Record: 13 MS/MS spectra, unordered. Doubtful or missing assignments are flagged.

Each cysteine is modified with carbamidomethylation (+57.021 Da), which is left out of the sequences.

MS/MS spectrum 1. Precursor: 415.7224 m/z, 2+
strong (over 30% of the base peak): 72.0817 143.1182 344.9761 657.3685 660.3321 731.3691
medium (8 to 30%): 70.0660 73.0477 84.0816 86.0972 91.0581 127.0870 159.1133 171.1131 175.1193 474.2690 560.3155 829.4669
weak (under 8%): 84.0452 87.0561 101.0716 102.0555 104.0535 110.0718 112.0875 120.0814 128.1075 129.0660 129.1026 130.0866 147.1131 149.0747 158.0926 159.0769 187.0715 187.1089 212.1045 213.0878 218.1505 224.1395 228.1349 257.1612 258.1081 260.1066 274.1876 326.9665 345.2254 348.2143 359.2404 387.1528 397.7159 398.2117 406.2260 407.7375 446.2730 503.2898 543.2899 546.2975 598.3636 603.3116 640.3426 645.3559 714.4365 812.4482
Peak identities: 175.1193 [y1]; 274.1876 [y2]; 345.2254 [y3]; 474.2690 [y4]; 603.3116 [y5]; 660.3321 [y6]; 731.3691 [y7]; 171.1131 [b2]; 228.1349 [b3]; 158.0926 [y1-NH3]; 257.1612 [y2-NH3]; 143.1182 [a2]; 101.0716 [internal AG-CO]; 129.0660 [internal AG]; 159.0769 [internal GE-CO]; 187.0715 [internal GE]; 258.1081 [internal AGE]; 387.1528 [internal AGEE]; 72.0817 [imm V]; 84.0452 [imm E-H2O]; 102.0555 [imm E]; 112.0875 [imm R-NH3]
Hits: {"VAGEEAVR": "very strong"}

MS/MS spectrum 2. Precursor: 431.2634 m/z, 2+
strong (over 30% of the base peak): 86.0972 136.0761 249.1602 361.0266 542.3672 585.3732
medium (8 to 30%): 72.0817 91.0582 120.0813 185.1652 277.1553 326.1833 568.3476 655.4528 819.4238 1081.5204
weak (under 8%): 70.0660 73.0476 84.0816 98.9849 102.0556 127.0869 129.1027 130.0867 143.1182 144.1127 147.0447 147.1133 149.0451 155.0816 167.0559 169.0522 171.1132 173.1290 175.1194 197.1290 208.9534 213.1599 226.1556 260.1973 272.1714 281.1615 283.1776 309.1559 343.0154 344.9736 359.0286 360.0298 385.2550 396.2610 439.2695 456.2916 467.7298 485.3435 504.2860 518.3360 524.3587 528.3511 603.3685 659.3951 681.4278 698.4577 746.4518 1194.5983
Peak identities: 147.1133 [y1]; 260.1973 [y2]; 528.3511 [y4]; 585.3732 [y5]; 698.4577 [y6]; 277.1553 [b2]; 129.1027 [y1-H2O]; 130.0867 [y1-NH3]; 568.3476 [y5-NH3]; 681.4278 [y6-NH3]; 249.1602 [a2]; 127.0869 [internal GP-CO]; 143.1182 [internal LG-CO]; 155.0816 [internal GP]; 171.1132 [internal LG]; 326.1833 [internal GPK[+43.0058]]; 439.2695 [internal LGPK[+43.0058]]; 70.0660 [imm P]; 84.0816 [imm K-NH3]; 86.0972 [imm L/I]; 136.0761 [imm Y]
Hits: {"YLGPK[+43.0058]LK": "strong"}

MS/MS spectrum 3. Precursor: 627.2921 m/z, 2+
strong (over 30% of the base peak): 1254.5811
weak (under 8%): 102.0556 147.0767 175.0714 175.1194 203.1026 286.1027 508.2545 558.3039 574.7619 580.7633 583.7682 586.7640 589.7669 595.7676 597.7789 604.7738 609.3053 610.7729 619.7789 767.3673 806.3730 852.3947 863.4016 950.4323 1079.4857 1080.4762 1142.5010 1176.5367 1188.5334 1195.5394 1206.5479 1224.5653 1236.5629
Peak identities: no assignments
Hits: no confident match

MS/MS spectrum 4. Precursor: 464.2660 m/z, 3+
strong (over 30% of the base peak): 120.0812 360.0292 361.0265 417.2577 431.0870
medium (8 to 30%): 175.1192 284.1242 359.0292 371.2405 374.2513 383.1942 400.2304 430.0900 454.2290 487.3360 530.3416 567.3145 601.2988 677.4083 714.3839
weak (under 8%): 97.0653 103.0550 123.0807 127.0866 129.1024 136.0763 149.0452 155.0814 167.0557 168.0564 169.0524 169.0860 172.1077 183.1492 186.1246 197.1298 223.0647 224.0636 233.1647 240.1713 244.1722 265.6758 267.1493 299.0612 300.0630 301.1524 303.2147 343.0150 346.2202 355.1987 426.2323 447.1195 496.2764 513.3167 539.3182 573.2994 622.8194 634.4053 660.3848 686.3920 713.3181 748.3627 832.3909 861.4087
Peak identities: 175.1192 [y1]; 346.2202 [y2]; 417.2577 [y3]; 530.3416 [y4]; 265.6758 [y4²⁺]; 677.4083 [y5]; 496.2764 [b5]; 567.3145 [b6]; 714.3839 [b7]; 400.2304 [y3-NH3]; 513.3167 [y4-NH3]; 660.3848 [y5-NH3]; 183.1492 [a2]; 240.1713 [a3]; 539.3182 [a6]; 686.3920 [a7]; 284.1242 [internal PGE]; 383.1942 [internal PGEV]; 454.2290 [internal PGEVA]; 601.2988 [internal PGEVAF]; 120.0812 [imm F]
Hits: {"LPGEVAFFIAK[+43.0058]R": "strong"}

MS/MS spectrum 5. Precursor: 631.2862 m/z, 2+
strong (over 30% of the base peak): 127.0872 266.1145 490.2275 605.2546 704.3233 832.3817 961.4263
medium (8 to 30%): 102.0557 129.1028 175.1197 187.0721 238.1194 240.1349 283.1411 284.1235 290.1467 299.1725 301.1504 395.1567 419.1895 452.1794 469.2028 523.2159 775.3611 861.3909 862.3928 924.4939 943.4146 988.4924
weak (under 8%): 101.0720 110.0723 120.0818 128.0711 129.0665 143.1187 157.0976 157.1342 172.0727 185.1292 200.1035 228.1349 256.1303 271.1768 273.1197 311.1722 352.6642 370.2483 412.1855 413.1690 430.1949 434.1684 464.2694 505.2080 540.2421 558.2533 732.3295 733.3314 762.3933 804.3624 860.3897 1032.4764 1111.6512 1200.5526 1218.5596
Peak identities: 175.1197 [y1]; 290.1467 [y2]; 419.1895 [y3]; 490.2275 [y4]; 605.2546 [y5]; 704.3233 [y6]; 352.6642 [y6²⁺]; 775.3611 [y7]; 832.3817 [y8]; 961.4263 [y9]; 301.1504 [b2]; 430.1949 [b3]; 558.2533 [b5]; 273.1197 [y2-NH3]; 943.4146 [y9-H2O]; 283.1411 [b2-H2O]; 284.1235 [b2-NH3]; 412.1855 [b3-H2O]; 413.1690 [b3-NH3]; 469.2028 [b4-H2O]; 540.2421 [b5-H2O]; 102.0557 [a1]; 101.0720 [internal GA-CO]; 129.0665 [internal GA]; 187.0721 [internal EG]; 228.1349 [internal GAV]
Hits: {"EK[+43.0058]EGAVDAEDR": "strong"}

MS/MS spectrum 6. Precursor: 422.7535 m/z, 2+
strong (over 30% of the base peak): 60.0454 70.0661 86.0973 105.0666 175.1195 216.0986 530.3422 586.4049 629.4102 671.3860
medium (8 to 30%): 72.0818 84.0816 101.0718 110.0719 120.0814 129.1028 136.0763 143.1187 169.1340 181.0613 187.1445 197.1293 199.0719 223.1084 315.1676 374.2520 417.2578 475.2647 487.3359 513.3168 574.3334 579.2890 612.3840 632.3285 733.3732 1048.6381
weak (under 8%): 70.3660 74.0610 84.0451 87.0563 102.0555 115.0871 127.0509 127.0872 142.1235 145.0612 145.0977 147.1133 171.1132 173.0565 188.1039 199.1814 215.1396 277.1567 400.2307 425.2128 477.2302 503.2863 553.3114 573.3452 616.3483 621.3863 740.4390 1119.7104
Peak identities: 175.1195 [y1]; 417.2578 [y3]; 530.3422 [y4]; 629.4102 [y5]; 216.0986 [b2]; 315.1676 [b3]; 400.2307 [y3-NH3]; 513.3168 [y4-NH3]; 612.3840 [y5-NH3]; 740.4390 [y6-NH3]; 199.0719 [b2-NH3]; 60.0454 [a1]; 188.1039 [a2]; 72.0818 [imm V]; 84.0451 [imm Q-NH3]; 86.0973 [imm L/I]; 101.0718 [imm Q]
Hits: {"SQVLAK[+43.0058]R": "strong"}

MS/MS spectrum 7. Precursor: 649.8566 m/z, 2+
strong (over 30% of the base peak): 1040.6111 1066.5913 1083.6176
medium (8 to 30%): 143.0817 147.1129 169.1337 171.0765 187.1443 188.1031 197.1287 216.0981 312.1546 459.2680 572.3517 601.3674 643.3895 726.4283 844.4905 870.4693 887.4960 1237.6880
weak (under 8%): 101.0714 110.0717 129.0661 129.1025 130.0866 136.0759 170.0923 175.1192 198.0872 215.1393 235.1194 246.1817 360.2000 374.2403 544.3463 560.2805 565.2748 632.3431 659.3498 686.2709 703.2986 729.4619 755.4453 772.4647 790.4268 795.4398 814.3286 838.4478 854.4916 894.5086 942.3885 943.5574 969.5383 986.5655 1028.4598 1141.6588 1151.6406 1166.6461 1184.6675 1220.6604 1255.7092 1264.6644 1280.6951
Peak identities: 147.1129 [y1]; 246.1817 [y2]; 374.2403 [y4]; 544.3463 [y6]; 601.3674 [y7]; 772.4647 [y8]; 887.4960 [y9]; 986.5655 [y10]; 1083.6176 [y11]; 1184.6675 [y12]; 216.0981 [b2]; 129.1025 [y1-H2O]; 130.0866 [y1-NH3]; 755.4453 [y8-NH3]; 870.4693 [y9-NH3]; 969.5383 [y10-NH3]; 1066.5913 [y11-NH3]; 1166.6461 [y12-H2O]; 198.0872 [b2-H2O]; 188.1031 [a2]; 312.1546 [internal PVD]
Hits: {"NTPVDK[+43.0058]GGIGAVK": "strong"}

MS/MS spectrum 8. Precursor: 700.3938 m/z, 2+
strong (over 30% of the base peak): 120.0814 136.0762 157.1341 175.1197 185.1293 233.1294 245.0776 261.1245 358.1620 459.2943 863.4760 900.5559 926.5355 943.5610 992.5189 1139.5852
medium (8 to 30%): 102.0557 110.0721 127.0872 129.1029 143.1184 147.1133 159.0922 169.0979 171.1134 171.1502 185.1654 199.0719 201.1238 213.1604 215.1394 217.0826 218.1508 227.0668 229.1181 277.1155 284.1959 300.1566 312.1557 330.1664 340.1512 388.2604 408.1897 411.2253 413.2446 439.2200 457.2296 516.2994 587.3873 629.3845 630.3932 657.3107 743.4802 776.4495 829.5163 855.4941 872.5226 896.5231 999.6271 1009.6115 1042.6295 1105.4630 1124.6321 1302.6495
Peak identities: 147.1133 [y1]; 218.1508 [y2]; 388.2604 [y4]; 459.2943 [y5]; 630.3932 [y6]; 743.4802 [y7]; 872.5226 [y8]; 943.5610 [y9]; 1042.6295 [y10]; 245.0776 [b2]; 358.1620 [b3]; 457.2296 [b4]; 657.3107 [b6]; 129.1029 [y1-H2O]; 201.1238 [y2-NH3]; 855.4941 [y8-NH3]; 926.5355 [y9-NH3]; 227.0668 [b2-H2O]; 340.1512 [b3-H2O]; 439.2200 [b4-H2O]; 102.0557 [a1]; 217.0826 [a2]; 330.1664 [a3]; 284.1959 [internal LVA]; 300.1566 [internal VAE]
Hits: {"EDLVAEIK[+43.0058]AGIAK": "strong"}

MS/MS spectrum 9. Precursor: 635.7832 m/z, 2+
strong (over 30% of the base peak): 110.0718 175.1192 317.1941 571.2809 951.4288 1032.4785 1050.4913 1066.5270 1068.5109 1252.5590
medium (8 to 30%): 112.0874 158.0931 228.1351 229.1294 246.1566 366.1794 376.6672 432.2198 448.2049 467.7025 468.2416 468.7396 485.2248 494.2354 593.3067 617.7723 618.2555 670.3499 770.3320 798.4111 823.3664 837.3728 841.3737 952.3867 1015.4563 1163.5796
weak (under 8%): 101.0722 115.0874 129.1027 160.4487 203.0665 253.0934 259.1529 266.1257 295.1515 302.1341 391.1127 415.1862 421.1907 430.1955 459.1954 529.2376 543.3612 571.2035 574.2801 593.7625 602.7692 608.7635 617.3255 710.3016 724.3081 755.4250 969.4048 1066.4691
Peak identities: 175.1192 [y1]; 246.1566 [y2]; 317.1941 [y3]; 432.2198 [y4]; 571.2035 [y5]; 770.3320 [y7]; 841.3737 [y8]; 421.1907 [y8²⁺]; 485.2248 [y9²⁺]; 1068.5109 [y10]; 203.0665 [b2]; 302.1341 [b3]; 430.1955 [b4]; 158.0931 [y1-NH3]; 229.1294 [y2-NH3]; 376.6672 [y7-H2O²⁺]; 823.3664 [y8-H2O]; 951.4288 [y9-H2O]; 1050.4913 [y10-H2O]; 228.1351 [internal VQ]; 101.0722 [imm Q]; 112.0874 [imm R-NH3]
Hits: {"SDVQAAKDDAAR, carrying an aluminium ion in place of three protons (+23.958 Da) at an undetermined site": "strong"}

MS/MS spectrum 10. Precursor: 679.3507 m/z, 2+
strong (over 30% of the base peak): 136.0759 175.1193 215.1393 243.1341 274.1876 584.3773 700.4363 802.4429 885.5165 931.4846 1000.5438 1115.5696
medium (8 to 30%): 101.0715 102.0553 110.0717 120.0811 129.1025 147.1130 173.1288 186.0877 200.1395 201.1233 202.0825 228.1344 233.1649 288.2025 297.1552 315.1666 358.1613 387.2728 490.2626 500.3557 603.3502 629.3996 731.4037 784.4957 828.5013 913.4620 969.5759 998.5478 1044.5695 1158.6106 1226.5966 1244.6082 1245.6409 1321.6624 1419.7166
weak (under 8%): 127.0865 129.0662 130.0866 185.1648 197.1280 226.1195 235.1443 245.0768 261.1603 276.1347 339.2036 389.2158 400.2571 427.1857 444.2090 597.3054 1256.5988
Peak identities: 175.1193 [y1]; 288.2025 [y2]; 387.2728 [y3]; 500.3557 [y4]; 629.3996 [y5]; 700.4363 [y6]; 828.5013 [y7]; 885.5165 [y8]; 1000.5438 [y9]; 1115.5696 [y10]; 1244.6082 [y11]; 243.1341 [b2]; 358.1613 [b3]; 1226.5966 [y11-H2O]; 215.1393 [a2]; 101.0715 [imm Q]; 102.0553 [imm E]
Hits: {"LEDN[+0.9840]GQAELVLR": "very strong"}

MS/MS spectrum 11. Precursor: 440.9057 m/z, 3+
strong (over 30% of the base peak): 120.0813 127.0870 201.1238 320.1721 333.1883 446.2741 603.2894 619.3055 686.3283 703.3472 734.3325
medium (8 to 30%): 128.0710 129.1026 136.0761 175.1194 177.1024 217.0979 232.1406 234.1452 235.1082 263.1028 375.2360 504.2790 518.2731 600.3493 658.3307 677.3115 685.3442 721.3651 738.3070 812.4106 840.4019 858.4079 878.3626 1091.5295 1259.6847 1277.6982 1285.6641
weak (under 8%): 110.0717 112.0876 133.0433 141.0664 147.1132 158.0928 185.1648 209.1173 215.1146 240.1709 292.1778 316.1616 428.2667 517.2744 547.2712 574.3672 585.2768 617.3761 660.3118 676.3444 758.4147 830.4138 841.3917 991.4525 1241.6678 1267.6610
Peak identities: 175.1194 [y1]; 232.1406 [y2]; 333.1883 [y3]; 446.2741 [y4]; 617.3761 [y5]; 320.1721 [b2]; 209.1173 [b3²⁺]; 603.2894 [b5]; 158.0928 [y1-NH3]; 215.1146 [y2-NH3]; 316.1616 [y3-NH3]; 428.2667 [y4-H2O]; 600.3493 [y5-NH3]; 758.4147 [y7-NH3]; 585.2768 [b5-H2O]; 686.3283 [b6-H2O]; 858.4079 [b7-NH3]; 292.1778 [a2]; 112.0876 [imm R-NH3]; 136.0761 [imm Y]
Hits: {"RYPEGTK[+43.0058]LTGR": "strong"}

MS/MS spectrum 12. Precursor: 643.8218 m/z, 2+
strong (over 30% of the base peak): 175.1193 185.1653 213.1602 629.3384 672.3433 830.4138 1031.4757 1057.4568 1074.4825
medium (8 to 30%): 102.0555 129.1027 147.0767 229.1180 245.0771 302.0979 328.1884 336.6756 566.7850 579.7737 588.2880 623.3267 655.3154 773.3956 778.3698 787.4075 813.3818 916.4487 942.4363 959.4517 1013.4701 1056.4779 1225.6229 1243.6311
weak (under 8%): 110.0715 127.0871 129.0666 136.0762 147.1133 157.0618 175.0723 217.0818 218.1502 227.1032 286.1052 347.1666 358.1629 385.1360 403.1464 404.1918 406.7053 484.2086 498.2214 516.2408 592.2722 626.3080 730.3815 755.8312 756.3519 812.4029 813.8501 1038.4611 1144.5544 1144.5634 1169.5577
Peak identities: 175.1193 [y1]; 404.1918 [y3]; 672.3433 [y5]; 336.6756 [y5²⁺]; 773.3956 [y6]; 830.4138 [y7]; 959.4517 [y8]; 1074.4825 [y9]; 213.1602 [b2]; 328.1884 [b3]; 655.3154 [y5-NH3]; 812.4029 [y7-H2O]; 813.3818 [y7-NH3]; 406.7053 [y7-H2O²⁺]; 942.4363 [y8-NH3]; 1056.4779 [y9-H2O]; 1057.4568 [y9-NH3]; 1169.5577 [y10-H2O]; 185.1653 [a2]; 217.0818 [internal DE-CO]; 229.1180 [internal LD]; 245.0771 [internal DE]; 302.0979 [internal DEG]; 358.1629 [internal LDE]; 403.1464 [internal DEGT]; 102.0555 [imm E]
Hits: {"VLDEGTPK[+43.0058]NDR": "strong"}

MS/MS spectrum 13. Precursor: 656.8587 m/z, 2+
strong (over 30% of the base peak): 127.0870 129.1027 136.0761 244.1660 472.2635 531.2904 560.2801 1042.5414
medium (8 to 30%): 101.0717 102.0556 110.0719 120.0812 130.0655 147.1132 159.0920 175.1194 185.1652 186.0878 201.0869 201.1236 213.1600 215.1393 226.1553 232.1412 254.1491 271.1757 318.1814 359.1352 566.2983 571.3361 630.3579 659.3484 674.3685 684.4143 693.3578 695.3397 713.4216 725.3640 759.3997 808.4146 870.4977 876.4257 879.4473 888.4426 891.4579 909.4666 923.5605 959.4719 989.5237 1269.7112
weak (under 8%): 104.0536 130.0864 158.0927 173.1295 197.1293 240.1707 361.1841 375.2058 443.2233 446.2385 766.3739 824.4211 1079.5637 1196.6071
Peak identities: 147.1132 [y1]; 244.1660 [y2]; 375.2058 [y3]; 472.2635 [y4]; 571.3361 [y5]; 684.4143 [y6]; 870.4977 [y7]; 1042.5414 [y9]; 271.1757 [b2]; 443.2233 [b4]; 129.1027 [y1-H2O]; 130.0864 [y1-NH3]; 226.1553 [y2-H2O]; 1196.6071 [y10-NH3]; 254.1491 [b2-NH3]; 725.3640 [b6-NH3]; 824.4211 [b7-NH3]; 359.1352 [internal GDW]; 104.0536 [imm M]; 159.0920 [imm W]
Hits: {"VK[+43.0058]GDWLVPMPK": "strong"}

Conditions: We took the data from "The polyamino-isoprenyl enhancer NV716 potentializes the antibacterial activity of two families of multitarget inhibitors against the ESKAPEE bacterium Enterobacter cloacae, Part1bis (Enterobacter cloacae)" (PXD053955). The biological source of the sample is Enterobacter cloacae. Protease for the digest: trypsin. Which instrument? Q Exactive Plus. These are deconvoluted peaks, so an ion of higher charge, the precursor included, can appear at its 1+ m/z.